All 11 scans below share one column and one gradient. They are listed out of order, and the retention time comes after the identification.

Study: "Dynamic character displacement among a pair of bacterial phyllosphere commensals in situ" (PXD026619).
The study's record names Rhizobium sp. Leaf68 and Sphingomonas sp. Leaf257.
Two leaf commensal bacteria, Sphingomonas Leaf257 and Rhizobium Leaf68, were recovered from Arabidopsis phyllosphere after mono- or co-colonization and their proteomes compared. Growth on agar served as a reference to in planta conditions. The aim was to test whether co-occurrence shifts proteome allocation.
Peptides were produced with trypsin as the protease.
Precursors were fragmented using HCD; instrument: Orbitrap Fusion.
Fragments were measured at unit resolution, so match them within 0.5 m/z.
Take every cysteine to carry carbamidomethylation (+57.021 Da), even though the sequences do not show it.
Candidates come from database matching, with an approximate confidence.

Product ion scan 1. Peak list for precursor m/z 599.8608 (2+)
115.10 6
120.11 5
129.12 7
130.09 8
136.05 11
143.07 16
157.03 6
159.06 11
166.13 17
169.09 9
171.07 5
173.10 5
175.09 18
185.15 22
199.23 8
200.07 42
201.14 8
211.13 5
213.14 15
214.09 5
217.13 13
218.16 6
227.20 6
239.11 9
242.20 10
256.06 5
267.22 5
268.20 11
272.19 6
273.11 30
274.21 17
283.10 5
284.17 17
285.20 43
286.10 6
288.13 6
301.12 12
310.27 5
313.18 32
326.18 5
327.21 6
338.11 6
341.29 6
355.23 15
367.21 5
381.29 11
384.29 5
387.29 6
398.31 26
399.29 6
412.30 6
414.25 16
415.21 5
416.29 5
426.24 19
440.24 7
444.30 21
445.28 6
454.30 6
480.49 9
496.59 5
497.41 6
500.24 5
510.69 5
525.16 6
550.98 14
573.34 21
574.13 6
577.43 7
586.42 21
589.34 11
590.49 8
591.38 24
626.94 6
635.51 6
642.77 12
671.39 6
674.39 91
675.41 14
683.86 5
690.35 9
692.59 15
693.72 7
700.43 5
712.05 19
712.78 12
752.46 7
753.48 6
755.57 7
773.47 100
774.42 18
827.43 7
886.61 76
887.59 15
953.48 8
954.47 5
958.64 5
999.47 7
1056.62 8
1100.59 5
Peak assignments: 175.09: y1 +R | 288.13: y2 +I | 387.29: y3 +V | 444.30: y4 +G | 573.34: y5 +E | 674.39: y6 +T | 773.47: y7 +V | 886.61: y8 +L | 1056.62: y10 +GL | 143.07: b2 +AA | 200.07: b3 +G | 313.18: b4 +L | 426.24: b5 +L | 115.10: a2 | 285.20: a4 | 398.31: a5 | 445.28: y4 M+1 | 675.41: y6 M+1 | 774.42: y7 M+1 | 887.59: y8 M+1
Assignment: AAGLLVTEGVIR, 0.99
Elution time: 70.5 minutes

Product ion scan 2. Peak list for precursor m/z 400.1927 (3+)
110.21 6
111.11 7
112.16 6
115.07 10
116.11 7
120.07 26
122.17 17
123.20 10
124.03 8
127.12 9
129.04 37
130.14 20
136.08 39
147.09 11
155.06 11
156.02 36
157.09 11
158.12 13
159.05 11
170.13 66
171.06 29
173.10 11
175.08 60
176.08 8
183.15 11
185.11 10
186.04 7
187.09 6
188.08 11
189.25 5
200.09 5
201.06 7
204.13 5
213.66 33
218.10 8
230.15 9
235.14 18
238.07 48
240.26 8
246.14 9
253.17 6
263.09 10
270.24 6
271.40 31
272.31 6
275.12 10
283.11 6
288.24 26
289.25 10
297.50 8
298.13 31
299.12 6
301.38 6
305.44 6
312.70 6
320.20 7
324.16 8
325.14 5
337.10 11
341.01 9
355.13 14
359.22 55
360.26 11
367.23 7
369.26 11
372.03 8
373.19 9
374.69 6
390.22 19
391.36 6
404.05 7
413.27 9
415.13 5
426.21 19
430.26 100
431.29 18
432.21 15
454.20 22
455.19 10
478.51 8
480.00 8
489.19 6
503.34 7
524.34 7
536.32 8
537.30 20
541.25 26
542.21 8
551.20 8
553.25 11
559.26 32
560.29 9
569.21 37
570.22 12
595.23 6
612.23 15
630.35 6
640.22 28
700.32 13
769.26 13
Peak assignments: 175.08: y1 +R | 288.24: y2 +L | 359.22: y3 +A | 430.26: y4 +A | 559.26: y5 +E | 630.35: y6 +A | 373.19: y7^2 +D | 298.13: b2 +HC | 355.13: b3 +G | 454.20: b4 +V | 569.21: b5 +D | 640.22: b6 +A | 769.26: b7 +E | 158.12: y1-17 | 413.27: y4-17 | 337.10: b3-18 | 551.20: b5-18 | 426.21: a4 | 360.26: y3 M+1 | 431.29: y4 M+1 | 560.29: y5 M+1 | 570.22: b5 M+1
Assignment: HCGVDAEAALR, 0.99
Elution time: 27.3 minutes

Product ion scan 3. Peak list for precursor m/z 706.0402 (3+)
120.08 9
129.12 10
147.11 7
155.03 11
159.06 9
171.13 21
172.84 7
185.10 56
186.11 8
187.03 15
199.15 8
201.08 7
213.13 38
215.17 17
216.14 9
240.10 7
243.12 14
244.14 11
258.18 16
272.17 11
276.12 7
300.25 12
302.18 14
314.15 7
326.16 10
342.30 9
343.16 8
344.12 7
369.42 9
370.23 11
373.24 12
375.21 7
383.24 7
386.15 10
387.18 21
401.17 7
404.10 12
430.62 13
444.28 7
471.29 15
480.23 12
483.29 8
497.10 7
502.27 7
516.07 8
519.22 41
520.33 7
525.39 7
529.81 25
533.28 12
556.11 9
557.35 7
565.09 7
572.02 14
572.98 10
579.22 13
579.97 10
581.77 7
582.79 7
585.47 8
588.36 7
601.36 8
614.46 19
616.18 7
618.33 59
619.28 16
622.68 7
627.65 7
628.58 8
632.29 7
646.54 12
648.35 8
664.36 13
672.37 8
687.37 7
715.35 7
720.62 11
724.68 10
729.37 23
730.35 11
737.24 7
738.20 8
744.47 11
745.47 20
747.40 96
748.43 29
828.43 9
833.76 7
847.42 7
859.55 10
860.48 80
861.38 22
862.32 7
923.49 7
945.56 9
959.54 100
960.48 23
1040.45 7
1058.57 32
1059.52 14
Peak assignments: 147.11: y1 +K | 276.12: y2 +E | 404.10: y3 +Q | 519.22: y4 +D | 618.33: y5 +V | 747.40: y6 +E | 860.48: y7 +L | 213.13: b2 +IV | 300.25: b3 +S | 401.17: b4 +T | 745.47: b7 +SQE | 129.12: y1-18 | 258.18: y2-18 | 387.18: y3-17 | 502.27: y4-17 | 601.36: y5-17 | 729.37: y6-18 | 383.24: b4-18 | 185.10: a2 | 272.17: a3 | 588.36: a6 | 373.24: a4 or b7^2 | 480.23: b9^2 or y8^2 | 529.81: y9^2 or b10^2 | 579.22: y10^2 or b11^2 | 959.54: y8 or b9 | 1058.57: y9 or b10 | 520.33: y4 M+1 | 619.28: y5 M+1 | 748.43: y6 M+1 | 861.38: y7 M+1
Assignment: IVSTSQEVDVVVLEVDQEK, 0.99
Elution time: 86.3 minutes

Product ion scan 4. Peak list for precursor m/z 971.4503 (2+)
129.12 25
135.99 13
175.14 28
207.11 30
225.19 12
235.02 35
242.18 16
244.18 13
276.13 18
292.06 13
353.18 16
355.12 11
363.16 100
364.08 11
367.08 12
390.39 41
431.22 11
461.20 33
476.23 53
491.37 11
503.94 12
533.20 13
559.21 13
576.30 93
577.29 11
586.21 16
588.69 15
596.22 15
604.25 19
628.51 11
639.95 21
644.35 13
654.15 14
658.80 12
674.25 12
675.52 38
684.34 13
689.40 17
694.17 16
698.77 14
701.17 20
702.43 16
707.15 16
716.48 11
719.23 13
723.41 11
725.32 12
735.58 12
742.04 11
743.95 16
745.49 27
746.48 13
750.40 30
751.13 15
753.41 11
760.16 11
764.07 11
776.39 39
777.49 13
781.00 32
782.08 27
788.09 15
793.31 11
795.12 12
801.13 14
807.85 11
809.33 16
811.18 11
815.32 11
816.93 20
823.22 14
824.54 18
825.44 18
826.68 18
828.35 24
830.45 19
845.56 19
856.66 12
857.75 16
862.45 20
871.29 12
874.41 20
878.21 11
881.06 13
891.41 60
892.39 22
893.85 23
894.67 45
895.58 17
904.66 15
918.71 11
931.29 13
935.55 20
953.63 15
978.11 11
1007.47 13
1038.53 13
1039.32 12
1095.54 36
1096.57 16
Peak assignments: 175.14: y1 +R | 276.13: y2 +T | 390.39: y3 +N | 461.20: y4 +A | 576.30: y5 +D | 675.52: y6 +V | 776.39: y7 +T | 891.41: y8 +D | 1038.53: y9 +F | 1095.54: y10 +G | 235.02: b2 +AY | 363.16: b3 +Q | 476.23: b4 +L | 604.25: b5 +Q | 559.21: y5-17 | 874.41: y8-17 | 586.21: b5-18 | 830.45: b7-17 | 207.11: a2 | 135.99: immonium Y | 364.08: b3 M+1 | 577.29: y5 M+1 | 777.49: y7 M+1 | 892.39: y8 M+1 | 1096.57: y10 M+1
Assignment: AYQLQDQGFDTVDANTR, 0.99
Elution time: 54.8 minutes

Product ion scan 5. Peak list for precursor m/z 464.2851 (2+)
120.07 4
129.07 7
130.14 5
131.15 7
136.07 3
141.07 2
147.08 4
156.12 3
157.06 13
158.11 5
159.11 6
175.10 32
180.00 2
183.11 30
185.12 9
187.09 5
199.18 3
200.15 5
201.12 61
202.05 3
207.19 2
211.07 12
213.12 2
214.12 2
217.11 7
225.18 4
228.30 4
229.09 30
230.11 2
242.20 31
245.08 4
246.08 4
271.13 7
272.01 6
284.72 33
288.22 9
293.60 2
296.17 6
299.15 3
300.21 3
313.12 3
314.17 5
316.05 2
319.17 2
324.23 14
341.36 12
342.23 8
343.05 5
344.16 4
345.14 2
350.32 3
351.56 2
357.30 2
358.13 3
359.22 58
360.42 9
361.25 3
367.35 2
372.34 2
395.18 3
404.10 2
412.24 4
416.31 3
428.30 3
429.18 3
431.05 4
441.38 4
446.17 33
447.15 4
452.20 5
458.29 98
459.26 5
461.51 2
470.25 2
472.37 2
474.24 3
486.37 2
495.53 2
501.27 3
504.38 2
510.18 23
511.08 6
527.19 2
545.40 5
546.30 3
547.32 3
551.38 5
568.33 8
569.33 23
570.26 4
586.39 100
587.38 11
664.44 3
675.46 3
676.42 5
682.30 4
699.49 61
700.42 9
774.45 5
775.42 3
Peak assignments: 175.10: y1 +R | 288.22: y2 +I | 359.22: y3 +A | 458.29: y4 +V | 586.39: y5 +Q | 699.49: y6 +I | 229.09: b2 +EV | 470.25: b4 +IQ | 569.33: b5 +V | 157.06: y1-18 | 271.13: y2-17 | 568.33: y5-18 | 211.07: b2-18 | 324.23: b3-18 | 452.20: b4-18 | 201.12: a2 | 314.17: a3 | 360.42: y3 M+1 | 459.26: y4 M+1 | 570.26: b5 M+1 | 587.38: y5 M+1 | 700.42: y6 M+1
Assignment: EVIQVAIR, 0.99
Elution time: 49.5 minutes

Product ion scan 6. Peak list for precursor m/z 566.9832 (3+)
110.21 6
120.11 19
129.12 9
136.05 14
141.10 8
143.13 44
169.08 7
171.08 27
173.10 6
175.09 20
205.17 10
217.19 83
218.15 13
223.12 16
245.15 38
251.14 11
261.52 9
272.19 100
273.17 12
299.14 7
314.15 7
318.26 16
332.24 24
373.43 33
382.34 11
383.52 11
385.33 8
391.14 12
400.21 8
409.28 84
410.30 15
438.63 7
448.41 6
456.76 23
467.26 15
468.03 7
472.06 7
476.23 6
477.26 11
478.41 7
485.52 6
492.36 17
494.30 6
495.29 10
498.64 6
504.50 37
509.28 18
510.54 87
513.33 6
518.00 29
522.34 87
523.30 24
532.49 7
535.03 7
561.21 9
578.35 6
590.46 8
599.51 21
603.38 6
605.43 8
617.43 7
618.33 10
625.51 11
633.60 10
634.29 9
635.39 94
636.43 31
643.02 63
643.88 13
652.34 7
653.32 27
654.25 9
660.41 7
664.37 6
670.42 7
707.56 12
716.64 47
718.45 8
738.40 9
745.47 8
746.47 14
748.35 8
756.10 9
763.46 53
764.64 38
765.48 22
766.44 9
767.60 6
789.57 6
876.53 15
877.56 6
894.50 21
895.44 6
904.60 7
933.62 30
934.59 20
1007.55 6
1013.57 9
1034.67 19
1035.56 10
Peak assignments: 175.09: y1 +R | 272.19: y2 +P | 409.28: y3 +H | 205.17: y3^2 | 522.34: y4 +L | 635.39: y5 +I | 318.26: y5^2 | 763.46: y6 +Q | 382.34: y6^2 | 876.53: y7 +L | 933.62: y8 +G | 467.26: y8^2 | 1034.67: y9 +T | 518.00: y9^2 | 599.51: y10^2 +Y | 643.02: y11^2 +S | 716.64: y12^2 +F | 510.54: y13^3 +P | 171.08: b2 +VA | 617.43: y5-18 | 745.47: y6-18 | 746.47: y6-17 | 748.35: b7-18 | 143.13: a2 | 561.21: parent-18^3 | 110.21: immonium H | 120.11: immonium F | 136.05: immonium Y | 410.30: y3 M+1 | 523.30: y4 M+1 | 636.43: y5 M+1 | 877.56: y7 M+1 | 934.59: y8 M+1 | 1035.56: y9 M+1
Assignment: VAPFSYTGLQILHPR, 0.99
Elution time: 85.3 minutes

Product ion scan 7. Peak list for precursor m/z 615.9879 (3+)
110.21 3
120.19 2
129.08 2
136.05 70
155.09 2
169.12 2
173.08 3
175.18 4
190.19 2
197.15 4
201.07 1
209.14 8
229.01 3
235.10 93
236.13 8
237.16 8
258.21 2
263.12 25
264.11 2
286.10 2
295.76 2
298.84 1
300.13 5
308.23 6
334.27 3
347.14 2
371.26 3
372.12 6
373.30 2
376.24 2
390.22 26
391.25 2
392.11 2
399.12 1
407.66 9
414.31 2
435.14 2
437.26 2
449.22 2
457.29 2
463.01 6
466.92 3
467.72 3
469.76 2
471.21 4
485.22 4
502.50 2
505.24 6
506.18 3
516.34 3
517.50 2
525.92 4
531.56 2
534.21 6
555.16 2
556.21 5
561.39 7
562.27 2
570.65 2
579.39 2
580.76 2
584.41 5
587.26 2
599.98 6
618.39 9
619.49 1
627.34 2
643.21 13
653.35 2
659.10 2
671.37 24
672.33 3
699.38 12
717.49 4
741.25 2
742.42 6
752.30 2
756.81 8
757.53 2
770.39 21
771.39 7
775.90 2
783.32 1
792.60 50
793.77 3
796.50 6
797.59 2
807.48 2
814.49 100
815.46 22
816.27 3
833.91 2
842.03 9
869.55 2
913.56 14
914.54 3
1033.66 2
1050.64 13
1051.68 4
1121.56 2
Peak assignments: 175.18: y1 +R | 390.22: y4 +SGA | 505.24: y5 +D | 618.39: y6 +L | 717.49: y7 +V | 814.49: y8 +P | 407.66: y8^2 | 913.56: y9 +V | 1050.64: y10 +H | 525.92: y10^2 | 1121.56: y11 +A | 561.39: y11^2 | 643.21: y12^2 +Y | 792.60: y15^2 +ADL | 842.03: y16^2 +V | 263.12: b2 +YV | 334.27: b3 +A | 671.37: b12^2 | 235.10: a2 | 699.38: y13^2 or y7-18 | 110.21: immonium H | 136.05: immonium Y | 391.25: y4 M+1 | 619.49: y6 M+1 | 815.46: y8 M+1 | 914.54: y9 M+1 | 1051.68: y10 M+1
Assignment: YVADLYAHVPVLDSGAR, 0.99
Elution time: 77.0 minutes

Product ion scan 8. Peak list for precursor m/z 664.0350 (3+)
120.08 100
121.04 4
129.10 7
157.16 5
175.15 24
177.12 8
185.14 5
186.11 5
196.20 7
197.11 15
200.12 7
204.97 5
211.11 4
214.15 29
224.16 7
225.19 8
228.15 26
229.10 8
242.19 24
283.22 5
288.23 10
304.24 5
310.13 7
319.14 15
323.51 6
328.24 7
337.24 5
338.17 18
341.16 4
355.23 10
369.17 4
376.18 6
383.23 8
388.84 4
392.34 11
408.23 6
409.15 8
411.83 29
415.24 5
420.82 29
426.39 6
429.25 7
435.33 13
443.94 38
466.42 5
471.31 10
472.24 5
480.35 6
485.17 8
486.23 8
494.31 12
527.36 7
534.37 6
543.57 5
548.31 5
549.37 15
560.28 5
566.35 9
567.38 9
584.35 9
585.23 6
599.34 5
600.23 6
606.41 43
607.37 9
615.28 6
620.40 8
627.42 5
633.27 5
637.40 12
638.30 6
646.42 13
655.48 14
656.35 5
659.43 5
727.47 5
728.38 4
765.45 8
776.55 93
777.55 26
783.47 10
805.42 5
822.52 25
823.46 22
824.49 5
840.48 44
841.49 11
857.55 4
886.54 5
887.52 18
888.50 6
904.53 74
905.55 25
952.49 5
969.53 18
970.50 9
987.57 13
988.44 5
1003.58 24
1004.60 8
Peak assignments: 175.15: y1 +R | 288.23: y2 +L | 435.33: y3 +F | 549.37: y4 +N | 606.41: y5 +G | 776.55: y7 +LG | 904.53: y8 +Q | 1003.58: y9 +V | 242.19: b2 +QI | 355.23: b3 +I | 426.39: b4 +A | 584.35: b6 +GT | 783.47: b8 +AQ | 840.48: b9 +G | 420.82: b9^2 | 987.57: b10 +F | 494.31: b10^2 | 157.16: y1-18 | 886.54: y8-18 | 887.52: y8-17 | 224.16: b2-18 | 225.19: b2-17 | 337.24: b3-18 | 566.35: b6-18 | 637.40: b7-18 | 765.45: b8-18 | 822.52: b9-18 | 411.83: b9-18^2 | 969.53: b10-18 | 214.15: a2 | 655.48: b7 or b13-18^2 | 120.08: immonium F | 607.37: y5 M+1 | 638.30: b7-18 M+1 | 777.55: y7 M+1 | 841.49: b9 M+1 | 888.50: y8-17 M+1 | 905.55: y8 M+1 | 970.50: b10-18 M+1 | 988.44: b10 M+1 | 1004.60: y9 M+1
Assignment: QIIAGTAQGFVQLGGNFLR, 0.99
Elution time: 101.9 minutes

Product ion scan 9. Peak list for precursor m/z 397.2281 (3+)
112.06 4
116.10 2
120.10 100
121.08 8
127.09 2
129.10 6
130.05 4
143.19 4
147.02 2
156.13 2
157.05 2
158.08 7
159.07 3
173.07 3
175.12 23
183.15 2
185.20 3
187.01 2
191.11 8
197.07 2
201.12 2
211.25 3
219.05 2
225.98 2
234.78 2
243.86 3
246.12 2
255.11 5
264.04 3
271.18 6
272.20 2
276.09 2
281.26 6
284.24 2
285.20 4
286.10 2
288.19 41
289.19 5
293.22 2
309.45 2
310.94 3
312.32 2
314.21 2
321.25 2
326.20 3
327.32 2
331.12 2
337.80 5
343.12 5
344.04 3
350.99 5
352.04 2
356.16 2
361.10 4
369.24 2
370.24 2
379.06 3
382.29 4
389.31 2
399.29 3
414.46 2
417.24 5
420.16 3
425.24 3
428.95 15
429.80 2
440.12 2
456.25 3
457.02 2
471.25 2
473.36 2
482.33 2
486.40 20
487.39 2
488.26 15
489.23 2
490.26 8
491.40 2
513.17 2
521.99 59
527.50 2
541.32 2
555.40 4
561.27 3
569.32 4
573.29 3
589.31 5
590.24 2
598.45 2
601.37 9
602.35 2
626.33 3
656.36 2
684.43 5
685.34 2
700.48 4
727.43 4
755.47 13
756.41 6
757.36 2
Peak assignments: 175.12: y1 +R | 288.19: y2 +L | 417.24: y3 +E | 488.26: y4 +A | 601.37: y5 +L | 700.48: y6 +V | 428.95: y7^2 +R | 486.40: y8^2 +D | 521.99: y9^2 +A | 490.26: b4 | 589.31: b5 +V | 755.47: b7-18 | 191.11: a2 | 120.10: immonium F | 489.23: y4 M+1 | 491.40: b4 M+1 | 590.24: b5 M+1 | 602.35: y5 M+1
Assignment: FADRVLAELR, 0.99
Elution time: 60.4 minutes

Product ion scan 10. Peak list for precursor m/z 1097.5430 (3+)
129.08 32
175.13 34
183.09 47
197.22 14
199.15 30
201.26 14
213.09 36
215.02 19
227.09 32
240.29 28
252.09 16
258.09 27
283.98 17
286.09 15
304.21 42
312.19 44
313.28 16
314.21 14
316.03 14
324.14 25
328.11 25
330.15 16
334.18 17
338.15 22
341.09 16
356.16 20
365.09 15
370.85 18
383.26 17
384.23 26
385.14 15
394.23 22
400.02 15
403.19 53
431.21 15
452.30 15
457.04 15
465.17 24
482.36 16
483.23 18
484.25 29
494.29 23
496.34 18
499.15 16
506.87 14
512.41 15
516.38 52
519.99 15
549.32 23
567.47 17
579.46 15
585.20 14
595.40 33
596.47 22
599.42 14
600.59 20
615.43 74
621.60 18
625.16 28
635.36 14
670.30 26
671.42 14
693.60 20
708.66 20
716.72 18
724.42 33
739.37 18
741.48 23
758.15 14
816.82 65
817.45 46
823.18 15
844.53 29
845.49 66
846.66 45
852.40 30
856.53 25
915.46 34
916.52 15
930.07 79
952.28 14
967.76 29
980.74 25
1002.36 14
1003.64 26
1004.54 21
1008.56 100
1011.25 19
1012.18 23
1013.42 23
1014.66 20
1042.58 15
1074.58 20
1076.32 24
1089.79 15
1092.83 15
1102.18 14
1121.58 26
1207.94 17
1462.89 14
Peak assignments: 175.13: y1 +R | 304.21: y2 +E | 403.19: y3 +V | 516.38: y4 +L | 615.43: y5 +V | 845.49: y7 +TE | 1008.56: y8 +Y | 1121.58: y9 +L | 816.82: y14^2 | 930.07: y16^2 +PE | 980.74: y17^2 +T | 129.08: b2^2 +KQ | 356.16: b3 +V | 599.42: b5 +NE | 670.30: b6 +A | 741.48: b7 +A | 856.53: b8 +D | 1003.64: b9 +F | 1074.58: b10 +A | 452.30: b4-18 | 724.42: b7-17 | 1012.18: b19-18^2 | 671.42: b6 M+1 | 846.66: y7 M+1 | 1004.54: b9 M+1
Assignment: KQVNEAADFAEQTPEPDVAELYTEVLVER, 0.99
Elution time: 102.0 minutes

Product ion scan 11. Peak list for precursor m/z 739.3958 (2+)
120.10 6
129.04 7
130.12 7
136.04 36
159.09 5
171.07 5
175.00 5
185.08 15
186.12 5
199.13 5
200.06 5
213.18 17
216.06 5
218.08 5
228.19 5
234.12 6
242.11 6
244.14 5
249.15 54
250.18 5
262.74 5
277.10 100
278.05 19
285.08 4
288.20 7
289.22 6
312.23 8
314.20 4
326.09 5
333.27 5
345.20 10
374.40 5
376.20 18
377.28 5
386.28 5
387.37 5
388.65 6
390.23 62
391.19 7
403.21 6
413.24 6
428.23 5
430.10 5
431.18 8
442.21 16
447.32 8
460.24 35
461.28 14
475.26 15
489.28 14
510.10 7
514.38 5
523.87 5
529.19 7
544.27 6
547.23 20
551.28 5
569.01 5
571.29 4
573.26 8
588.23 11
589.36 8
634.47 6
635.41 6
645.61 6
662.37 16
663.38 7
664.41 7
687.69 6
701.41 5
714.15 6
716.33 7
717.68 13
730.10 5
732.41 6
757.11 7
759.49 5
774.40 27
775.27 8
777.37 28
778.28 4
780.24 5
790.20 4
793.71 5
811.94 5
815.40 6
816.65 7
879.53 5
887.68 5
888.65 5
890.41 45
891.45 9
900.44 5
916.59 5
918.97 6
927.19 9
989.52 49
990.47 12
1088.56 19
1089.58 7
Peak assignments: 234.12: y2 +SK | 460.24: y4 +PE | 547.23: y5 +S | 662.37: y6 +D | 777.37: y7 +D | 890.41: y8 +I | 989.52: y9 +V | 1088.56: y10 +V | 277.10: b2 +IY | 390.23: b3 +L | 489.28: b4 +V | 588.23: b5 +V | 701.41: b6 +I | 130.12: y1-17 | 345.20: y3-18 | 442.21: y4-18 | 249.15: a2 | 136.04: immonium Y | 391.19: b3 M+1 | 663.38: y6 M+1 | 778.28: y7 M+1 | 891.45: y8 M+1 | 990.47: y9 M+1 | 1089.58: y10 M+1
Assignment: IYLVVIDDSPESK, 0.99
Elution time: 75.6 minutes